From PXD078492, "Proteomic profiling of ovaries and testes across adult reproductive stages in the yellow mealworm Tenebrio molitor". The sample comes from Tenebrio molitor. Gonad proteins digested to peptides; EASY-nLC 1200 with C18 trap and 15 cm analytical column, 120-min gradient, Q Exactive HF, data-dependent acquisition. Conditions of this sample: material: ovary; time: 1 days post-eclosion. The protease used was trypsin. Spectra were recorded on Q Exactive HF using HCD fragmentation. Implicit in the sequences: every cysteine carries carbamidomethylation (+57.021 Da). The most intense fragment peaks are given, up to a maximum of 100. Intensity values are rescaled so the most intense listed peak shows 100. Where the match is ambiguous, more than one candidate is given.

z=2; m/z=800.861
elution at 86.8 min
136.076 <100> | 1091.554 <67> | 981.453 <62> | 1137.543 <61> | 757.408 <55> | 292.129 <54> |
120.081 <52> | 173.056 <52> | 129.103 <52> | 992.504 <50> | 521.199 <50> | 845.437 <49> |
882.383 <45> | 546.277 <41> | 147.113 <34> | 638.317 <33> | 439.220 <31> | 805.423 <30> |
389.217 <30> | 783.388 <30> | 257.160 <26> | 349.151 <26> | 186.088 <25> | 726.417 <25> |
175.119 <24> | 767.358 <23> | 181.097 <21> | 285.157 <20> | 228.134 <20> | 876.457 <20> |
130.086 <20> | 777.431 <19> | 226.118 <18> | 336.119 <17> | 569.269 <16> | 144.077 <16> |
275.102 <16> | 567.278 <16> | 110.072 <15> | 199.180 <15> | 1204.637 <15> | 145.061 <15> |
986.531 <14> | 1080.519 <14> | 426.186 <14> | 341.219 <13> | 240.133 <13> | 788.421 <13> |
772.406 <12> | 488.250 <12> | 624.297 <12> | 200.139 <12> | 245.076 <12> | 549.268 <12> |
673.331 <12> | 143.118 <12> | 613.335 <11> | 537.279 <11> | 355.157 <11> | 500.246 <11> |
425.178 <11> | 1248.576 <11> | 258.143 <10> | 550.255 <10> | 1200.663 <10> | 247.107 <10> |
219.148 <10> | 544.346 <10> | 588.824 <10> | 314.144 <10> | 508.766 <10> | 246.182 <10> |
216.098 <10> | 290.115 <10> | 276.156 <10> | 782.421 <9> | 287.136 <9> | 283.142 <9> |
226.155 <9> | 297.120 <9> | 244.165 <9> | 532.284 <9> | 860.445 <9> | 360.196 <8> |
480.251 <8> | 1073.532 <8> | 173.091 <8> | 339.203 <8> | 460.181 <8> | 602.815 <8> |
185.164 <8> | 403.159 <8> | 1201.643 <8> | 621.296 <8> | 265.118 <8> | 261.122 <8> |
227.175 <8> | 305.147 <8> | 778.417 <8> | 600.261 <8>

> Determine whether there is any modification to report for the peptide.
Yes, carbamylation on the N-terminus.

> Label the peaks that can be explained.
  147.113 y1
  276.156 y2
  439.220 y3
  567.278 y4
  638.317 y5
  767.358 y6
  882.383 y7
  981.453 y8
  1080.519 y9
  1137.543 y10
  569.269 y10++
  173.056 b1
  336.119 b2
  521.199 b4
  129.103 y1-H2O
  130.086 y1-NH3
  258.143 y2-H2O
  549.268 y4-H2O
  550.255 y4-NH3
  1248.576 y11-NH3
  624.297 y11-H2O++
  145.061 a1
  285.157 internal QGV
  349.151 internal YQG
  136.076 immonium Y

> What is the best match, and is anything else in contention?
{"(carb)-EYQGVVDEAQYEK": "90%"}

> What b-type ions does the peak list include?
b1, b2 and b4.

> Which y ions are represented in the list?
y1, y2, y3, y4, y5, y6, y7, y8, y9 and y10.

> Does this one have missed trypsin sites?
None were missed.

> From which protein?
56 kDa early-staged encapsulation-inducing protein (enp-2, Q9Y1W6), residues 119 to 131 (not unique: other genes encoding it, 1).